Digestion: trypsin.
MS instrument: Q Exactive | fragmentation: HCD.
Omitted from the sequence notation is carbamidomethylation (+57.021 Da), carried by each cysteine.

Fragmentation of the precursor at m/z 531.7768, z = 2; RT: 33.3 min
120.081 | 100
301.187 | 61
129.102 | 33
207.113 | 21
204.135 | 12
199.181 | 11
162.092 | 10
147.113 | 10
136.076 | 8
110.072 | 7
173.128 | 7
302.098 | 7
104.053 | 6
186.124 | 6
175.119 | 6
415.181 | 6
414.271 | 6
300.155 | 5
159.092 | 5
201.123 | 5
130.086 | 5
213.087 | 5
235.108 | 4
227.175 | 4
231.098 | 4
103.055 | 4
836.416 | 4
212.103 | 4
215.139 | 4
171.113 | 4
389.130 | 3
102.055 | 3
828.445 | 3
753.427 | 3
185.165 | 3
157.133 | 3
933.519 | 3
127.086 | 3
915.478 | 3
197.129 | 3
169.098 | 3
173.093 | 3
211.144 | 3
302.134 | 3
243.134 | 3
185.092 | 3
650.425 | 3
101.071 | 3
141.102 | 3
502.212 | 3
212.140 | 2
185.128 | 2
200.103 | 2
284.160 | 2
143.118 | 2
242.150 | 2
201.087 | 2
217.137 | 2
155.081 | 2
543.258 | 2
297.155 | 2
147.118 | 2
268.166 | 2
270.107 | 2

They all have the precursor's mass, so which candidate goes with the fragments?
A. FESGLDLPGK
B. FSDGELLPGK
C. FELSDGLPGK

Best fit: B

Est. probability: 0.99
What each peak is:
mz,ion
102.06,imm(E)
120.08,imm(F)
127.09,internal PG-CO
129.10,y1-H2O
130.09,y1-NH3
147.11,y1
155.08,internal PG
186.12,y2-H2O
199.18,internal LL-CO
204.14,y2
207.11,a2
211.14,internal LP
215.14,internal EL-CO
227.18,internal LL
235.11,b2
243.13,internal EL
268.17,internal LPG
284.16,y3-NH3
300.16,internal GEL
301.19,y3
302.10,internal DGE
389.13,internal SDGE
414.27,y4
415.18,internal DGEL
828.45,y8
915.48,y9